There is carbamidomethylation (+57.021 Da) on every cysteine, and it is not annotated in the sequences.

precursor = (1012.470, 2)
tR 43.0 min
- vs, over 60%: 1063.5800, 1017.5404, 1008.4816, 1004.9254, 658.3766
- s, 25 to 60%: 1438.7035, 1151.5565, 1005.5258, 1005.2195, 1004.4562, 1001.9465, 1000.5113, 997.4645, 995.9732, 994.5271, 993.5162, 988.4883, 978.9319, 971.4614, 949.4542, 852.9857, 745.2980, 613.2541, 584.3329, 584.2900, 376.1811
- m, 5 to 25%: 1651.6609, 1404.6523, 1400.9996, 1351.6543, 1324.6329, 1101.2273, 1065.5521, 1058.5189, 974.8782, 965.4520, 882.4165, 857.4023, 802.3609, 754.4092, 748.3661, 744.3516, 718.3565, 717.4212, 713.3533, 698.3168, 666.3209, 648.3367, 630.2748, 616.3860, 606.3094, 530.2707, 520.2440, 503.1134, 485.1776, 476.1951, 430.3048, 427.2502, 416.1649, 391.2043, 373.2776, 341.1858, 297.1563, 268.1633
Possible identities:
  SEETESEEEKETWGLLK, 90%
Formula: C86H134N20O36; Bonds covered: 4 of 16; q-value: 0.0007; Observed mass: 2022.925 Da; Residues whose order the peaks leave open: S1-E11, L15-K17
Ion assignments:
- 373.2776: y3
- 430.3048: y4
- 616.3860: y5
- 717.4212: y6
- 1651.6609: b14

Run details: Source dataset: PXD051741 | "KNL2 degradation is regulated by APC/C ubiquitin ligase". The sample comes from Arabidopsis thaliana. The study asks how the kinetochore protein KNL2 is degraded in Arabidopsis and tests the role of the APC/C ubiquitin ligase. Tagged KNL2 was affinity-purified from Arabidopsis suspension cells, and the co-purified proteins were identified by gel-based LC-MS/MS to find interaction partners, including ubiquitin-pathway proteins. The peptides result from digestion with trypsin. The data come from maXis.